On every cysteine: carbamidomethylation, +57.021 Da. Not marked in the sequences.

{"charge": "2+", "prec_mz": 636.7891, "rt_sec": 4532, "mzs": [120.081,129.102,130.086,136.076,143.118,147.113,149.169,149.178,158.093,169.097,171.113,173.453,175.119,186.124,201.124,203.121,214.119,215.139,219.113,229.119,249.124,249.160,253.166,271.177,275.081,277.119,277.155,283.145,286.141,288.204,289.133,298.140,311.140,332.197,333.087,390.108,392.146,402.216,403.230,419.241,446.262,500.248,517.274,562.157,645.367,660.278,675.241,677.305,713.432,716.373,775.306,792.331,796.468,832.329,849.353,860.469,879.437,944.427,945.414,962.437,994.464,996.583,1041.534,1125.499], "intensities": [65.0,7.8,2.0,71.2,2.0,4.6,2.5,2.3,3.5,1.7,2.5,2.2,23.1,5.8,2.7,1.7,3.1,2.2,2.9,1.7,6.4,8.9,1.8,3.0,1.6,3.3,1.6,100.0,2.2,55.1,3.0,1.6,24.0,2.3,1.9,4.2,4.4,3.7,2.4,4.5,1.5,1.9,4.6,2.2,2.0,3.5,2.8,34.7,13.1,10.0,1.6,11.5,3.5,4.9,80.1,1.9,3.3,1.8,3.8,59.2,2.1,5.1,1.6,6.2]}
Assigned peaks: [(175.119, "y_1 +R"), (288.204, "y_2 +L"), (403.230, "y_3 +D"), (517.274, "y_4 +N"), (677.305, "y_5 +C"), (792.331, "y_6 +D"), (849.353, "y_7 +G"), (962.437, "y_8 +L"), (1125.499, "y_9 +Y"), (311.140, "b_2 +FY"), (158.093, "y_1-NH3"), (271.177, "y_2-NH3"), (500.248, "y_4-NH3"), (660.278, "y_5-NH3"), (775.306, "y_6-NH3"), (832.329, "y_7-NH3"), (944.427, "y_8-H2O"), (945.414, "y_8-NH3"), (283.145, "a_2"), (143.118, "int LG-CO"), (171.113, "int LG"), (201.124, "int DL-CO"), (229.119, "int DL"), (249.160, "int YL-CO"), (275.081, "int CN"), (277.155, "int YL"), (286.141, "int LGD"), (333.087, "int GDC"), (390.108, "int DCN"), (120.081, "imm F"), (136.076, "imm Y")]
Candidates:
#1 FYLGDCNDLR (secure, 99%)
Modifications: only the fixed ones | Elemental formula: C55H81N15O18S | Monoisotopic mass: 1271.5605 Da | Intensity explained: 83% | Cleavages seen: 9 of 9

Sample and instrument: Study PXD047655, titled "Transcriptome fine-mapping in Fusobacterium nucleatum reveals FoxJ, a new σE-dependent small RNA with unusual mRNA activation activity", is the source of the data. The sample is from Fusobacterium nucleatum subsp. nucleatum ATCC 23726. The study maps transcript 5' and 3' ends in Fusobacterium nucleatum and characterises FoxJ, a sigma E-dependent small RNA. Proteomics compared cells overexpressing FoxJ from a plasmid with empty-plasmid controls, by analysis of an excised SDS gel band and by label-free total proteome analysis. The digest was prepared with trypsin. For these measurements the instrument was Orbitrap Fusion and fragmentation was done by HCD.